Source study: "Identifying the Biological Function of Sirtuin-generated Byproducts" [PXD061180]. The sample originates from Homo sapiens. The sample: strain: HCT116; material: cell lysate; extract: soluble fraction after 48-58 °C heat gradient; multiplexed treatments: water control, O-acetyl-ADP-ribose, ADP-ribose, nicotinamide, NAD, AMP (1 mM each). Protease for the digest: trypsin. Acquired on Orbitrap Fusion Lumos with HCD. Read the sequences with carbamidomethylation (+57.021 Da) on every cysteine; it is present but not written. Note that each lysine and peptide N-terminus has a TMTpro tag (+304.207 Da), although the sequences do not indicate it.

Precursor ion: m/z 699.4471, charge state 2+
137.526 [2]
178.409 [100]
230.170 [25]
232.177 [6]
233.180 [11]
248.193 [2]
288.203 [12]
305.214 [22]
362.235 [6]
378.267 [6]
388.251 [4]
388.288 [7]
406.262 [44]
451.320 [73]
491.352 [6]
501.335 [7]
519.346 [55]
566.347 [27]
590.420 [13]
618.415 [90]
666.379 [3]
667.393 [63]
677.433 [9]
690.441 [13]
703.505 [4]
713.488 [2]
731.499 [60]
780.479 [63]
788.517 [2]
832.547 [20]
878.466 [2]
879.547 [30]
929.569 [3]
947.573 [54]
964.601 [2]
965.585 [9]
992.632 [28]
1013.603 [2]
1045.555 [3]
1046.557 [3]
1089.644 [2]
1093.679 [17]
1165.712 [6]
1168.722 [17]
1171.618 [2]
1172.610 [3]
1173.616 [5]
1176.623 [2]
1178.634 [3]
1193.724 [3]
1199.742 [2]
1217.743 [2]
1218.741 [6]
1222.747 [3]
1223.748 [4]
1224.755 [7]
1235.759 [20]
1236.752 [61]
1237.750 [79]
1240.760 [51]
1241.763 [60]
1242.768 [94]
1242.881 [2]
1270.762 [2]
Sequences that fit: {"TLVITDK": "99%"}
PTMs: only the fixed ones
Formula: C51[13C]14H114N10[15N]4O18
Monoisotopic mass: 1396.8787 Da
Precursor error: +0.7 ppm
Intensity explained: 51%
Backbone bonds with an ion: 6 of 6
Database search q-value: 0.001
Protein: Large ribosomal subunit protein eL38 (RPL38, P63173)
Organism: Homo sapiens
Neutral mass: 1396.880 Da
Order not shown by the fragments: none
Assignments: 451.32 y1, 566.35 y2, 667.39 y3, 780.48 y4, 879.55 y5, 992.63 y6, 406.26 b1, 519.35 b2, 618.42 b3, 731.50 b4, 832.55 b5, 947.57 b6, 501.34 b2-H2O, 713.49 b4-H2O, 929.57 b6-H2O, 378.27 a1, 491.35 a2, 590.42 a3, 703.51 a4, 690.44 precursor-H2O^2, 305.21 intact tag